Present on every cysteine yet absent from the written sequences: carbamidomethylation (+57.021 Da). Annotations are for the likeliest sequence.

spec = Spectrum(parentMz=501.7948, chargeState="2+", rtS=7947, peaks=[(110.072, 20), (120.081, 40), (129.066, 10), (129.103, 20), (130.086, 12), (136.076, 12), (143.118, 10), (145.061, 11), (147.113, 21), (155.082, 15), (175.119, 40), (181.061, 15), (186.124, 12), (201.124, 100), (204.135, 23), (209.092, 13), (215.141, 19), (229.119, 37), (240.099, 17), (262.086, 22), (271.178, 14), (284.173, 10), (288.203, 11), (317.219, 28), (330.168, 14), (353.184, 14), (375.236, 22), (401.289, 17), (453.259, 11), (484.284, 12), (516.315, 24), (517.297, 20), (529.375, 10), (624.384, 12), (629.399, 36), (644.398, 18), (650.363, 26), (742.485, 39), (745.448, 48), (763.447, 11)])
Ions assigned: 147.113 -> y1 +K, 204.135 -> y2 +G, 317.219 -> y3 +L, 529.375 -> y5 +LV, 644.398 -> y6 +D, 745.448 -> y7 +T, 145.061 -> b2 +SG, 129.103 -> y1-H2O, 130.086 -> y1-NH3, 186.124 -> y2-H2O
Top candidate: SGLTDLVLGK - almost certain, 99%
Modifications: none
Elemental formula: C44H79N11O15
Theoretical neutral mass: 1001.5757 Da
Mass error: -0.7 ppm
Intensity explained: 23%
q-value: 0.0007
Neutral mass: 1001.575 Da

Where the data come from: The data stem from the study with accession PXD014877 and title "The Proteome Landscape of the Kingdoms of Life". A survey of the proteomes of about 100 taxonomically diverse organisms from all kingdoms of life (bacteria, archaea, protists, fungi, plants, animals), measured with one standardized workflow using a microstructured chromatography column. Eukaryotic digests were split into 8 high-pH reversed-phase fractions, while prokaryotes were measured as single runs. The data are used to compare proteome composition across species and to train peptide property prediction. Sample conditions: organism: Gallus gallus; fraction: high-pH fraction 7. Digest: trypsin. The mass spectrometer used was Q Exactive, with HCD as the fragmentation method.